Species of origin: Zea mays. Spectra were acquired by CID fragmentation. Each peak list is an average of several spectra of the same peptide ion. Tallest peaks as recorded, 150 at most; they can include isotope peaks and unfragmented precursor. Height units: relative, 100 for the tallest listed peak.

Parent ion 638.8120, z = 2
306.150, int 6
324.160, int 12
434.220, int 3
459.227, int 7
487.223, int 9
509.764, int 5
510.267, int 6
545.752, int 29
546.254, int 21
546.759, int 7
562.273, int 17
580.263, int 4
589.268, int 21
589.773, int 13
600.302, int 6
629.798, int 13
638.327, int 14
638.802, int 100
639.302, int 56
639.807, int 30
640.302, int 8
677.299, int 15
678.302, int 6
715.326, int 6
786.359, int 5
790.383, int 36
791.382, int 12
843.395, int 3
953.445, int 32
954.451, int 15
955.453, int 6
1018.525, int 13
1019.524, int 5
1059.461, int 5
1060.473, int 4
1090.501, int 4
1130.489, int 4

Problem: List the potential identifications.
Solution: VSHYLDAGSEAK
How sure: 99%

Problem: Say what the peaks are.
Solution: [(638.802, "p^2"), (639.302, "p^2 M+1"), (790.383, "y8"), (953.445, "y9"), (639.807, "p^2 M+2"), (545.752, "y10^2"), (589.268, "y11^2"), (546.254, "y10^2 M+1"), (562.273, "y6"), (677.299, "y7"), (954.451, "y9 M+1"), (589.773, "y11^2 M+1"), (629.798, "p-H2O^2"), (791.382, "y8 M+1"), (324.160, "b3"), (487.223, "b4"), (640.302, "p^2 M+3"), (546.759, "y10^2 M+2"), (459.227, "a4"), (600.302, "b5"), (715.326, "b6"), (955.453, "y9 M+2"), (306.150, "b3-H2O"), (678.302, "y7 M+1"), (1059.461, "b10"), (786.359, "b7"), (580.263, "y11-H2O^2"), (1060.473, "b10 M+1"), (1130.489, "b11"), (1090.501, "y10"), (843.395, "b8"), (434.220, "y4")]

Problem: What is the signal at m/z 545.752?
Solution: m/z 545.752 is due to y10^2, that is, the last 10 residues (HYLDAGSEAK), charge 2+.

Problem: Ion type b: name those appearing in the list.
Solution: b3, b4, b5, b6, b7, b8, b10 and b11.

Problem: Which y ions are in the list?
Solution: y4, y6, y7, y8, y9, y10 and y11.